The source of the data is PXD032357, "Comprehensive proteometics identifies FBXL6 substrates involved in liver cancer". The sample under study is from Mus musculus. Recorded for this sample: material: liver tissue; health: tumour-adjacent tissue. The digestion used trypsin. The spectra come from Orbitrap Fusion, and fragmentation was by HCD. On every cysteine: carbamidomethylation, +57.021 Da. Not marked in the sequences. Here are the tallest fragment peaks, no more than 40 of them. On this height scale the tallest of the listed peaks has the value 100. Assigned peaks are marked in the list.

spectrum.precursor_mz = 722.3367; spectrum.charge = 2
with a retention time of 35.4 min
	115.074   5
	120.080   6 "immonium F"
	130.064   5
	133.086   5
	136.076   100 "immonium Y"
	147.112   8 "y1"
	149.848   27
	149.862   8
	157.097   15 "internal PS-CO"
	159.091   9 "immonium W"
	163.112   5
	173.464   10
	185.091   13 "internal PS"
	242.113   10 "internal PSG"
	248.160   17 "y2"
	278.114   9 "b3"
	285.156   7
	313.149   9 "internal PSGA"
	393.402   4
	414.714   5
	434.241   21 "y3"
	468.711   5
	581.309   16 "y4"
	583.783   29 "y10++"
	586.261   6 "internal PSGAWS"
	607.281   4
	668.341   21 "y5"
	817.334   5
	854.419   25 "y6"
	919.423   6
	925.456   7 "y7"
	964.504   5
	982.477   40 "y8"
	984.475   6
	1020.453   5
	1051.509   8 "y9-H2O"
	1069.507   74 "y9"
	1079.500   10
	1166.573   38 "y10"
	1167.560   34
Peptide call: GGYPSGAWSFWTK - firm
Monoisotopic mass: 1442.6619 Da
Share of listed intensity explained: 75%
Bond coverage: 10 of 12
Species: Mus musculus